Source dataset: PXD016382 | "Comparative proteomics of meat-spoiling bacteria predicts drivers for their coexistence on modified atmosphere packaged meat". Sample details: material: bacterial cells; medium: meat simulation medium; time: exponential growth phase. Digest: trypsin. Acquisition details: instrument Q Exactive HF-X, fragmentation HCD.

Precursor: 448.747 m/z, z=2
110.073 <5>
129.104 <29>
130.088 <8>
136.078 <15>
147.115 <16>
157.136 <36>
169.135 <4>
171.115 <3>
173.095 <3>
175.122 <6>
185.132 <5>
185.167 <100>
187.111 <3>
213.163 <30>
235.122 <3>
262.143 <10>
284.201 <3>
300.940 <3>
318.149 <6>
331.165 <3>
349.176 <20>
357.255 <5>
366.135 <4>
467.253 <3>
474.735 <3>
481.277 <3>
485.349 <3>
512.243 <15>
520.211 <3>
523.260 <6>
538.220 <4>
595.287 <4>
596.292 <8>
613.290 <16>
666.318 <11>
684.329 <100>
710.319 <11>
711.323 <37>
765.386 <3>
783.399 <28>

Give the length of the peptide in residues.
8 residues long.

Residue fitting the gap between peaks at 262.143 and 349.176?
The spacing comes out at 87.033. That corresponds to serine (S), residue mass 87.032.

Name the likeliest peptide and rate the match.
IVATYSDK (0.99)

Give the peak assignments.
185.17 a2, 684.33 y6, 213.16 b2, 129.10 y1-H2O, 783.40 y7, 349.18 y3, 147.12 y1, 613.29 y5, 512.24 y4, 136.08 imm. Y, 666.32 y6-H2O, 262.14 y2, 130.09 y1-NH3, 366.14 internal YSD, 171.12 internal VA, 765.39 y7-H2O, 173.10 internal AT, 331.17 y3-H2O, 284.20 b3